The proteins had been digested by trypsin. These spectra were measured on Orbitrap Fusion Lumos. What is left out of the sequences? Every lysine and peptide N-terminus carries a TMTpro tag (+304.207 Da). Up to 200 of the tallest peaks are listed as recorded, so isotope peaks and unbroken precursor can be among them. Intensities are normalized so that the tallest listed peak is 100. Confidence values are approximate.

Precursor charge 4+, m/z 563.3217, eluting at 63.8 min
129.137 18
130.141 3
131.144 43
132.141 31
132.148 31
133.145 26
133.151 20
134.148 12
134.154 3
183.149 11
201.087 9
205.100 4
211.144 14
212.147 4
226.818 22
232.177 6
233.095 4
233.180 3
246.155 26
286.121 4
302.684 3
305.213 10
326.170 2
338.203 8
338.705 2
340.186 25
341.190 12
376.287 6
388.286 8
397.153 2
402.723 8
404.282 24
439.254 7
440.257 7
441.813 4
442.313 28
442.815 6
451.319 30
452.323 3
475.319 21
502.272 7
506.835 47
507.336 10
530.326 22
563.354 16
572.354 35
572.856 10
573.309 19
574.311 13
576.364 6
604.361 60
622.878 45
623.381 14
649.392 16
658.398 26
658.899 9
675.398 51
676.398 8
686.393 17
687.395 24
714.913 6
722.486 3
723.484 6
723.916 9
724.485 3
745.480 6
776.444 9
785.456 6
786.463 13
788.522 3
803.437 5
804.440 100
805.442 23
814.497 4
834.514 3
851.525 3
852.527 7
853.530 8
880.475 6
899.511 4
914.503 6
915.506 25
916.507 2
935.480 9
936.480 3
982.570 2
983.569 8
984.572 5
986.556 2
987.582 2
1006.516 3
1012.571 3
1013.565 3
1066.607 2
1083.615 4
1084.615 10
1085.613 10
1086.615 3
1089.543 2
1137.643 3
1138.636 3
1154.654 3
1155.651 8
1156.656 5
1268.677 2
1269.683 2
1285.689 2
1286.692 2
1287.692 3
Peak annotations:
129.137	tag reporter
130.141	tag reporter
131.144	tag reporter
132.141	tag reporter
132.148	tag reporter
133.145	tag reporter
133.151	tag reporter
134.148	tag reporter
134.154	tag reporter
201.087	int. AE
205.100	int. TM-CO
233.095	int. TM
305.213	tag ion
376.287	a1
404.282	b1
442.313	y2^2
442.815	y2^2 isotope
451.319	y1
452.323	y1 isotope
475.319	b2
506.835	y3^2
507.336	y3^2 isotope
572.354	y4^2
572.856	y4^2 isotope
576.364	a3
604.361	b3
622.878	y5^2
623.381	y5^2 isotope
649.392	y6-H2O^2
658.398	y6^2
658.899	y6^2 isotope
675.398	b4
676.398	b4 isotope
714.913	y7-H2O^2
723.916	y7^2
776.444	a5
804.440	b5
805.442	b5 isotope
935.480	b6
936.480	b6 isotope
1006.516	b7
Candidate: VAEAEMATMEKK [0.99]
Modified residues: only the fixed ones; Calculated monoisotopic mass: 2249.2581 Da; Neutral mass: 2249.258 Da; Order not shown by the fragments: none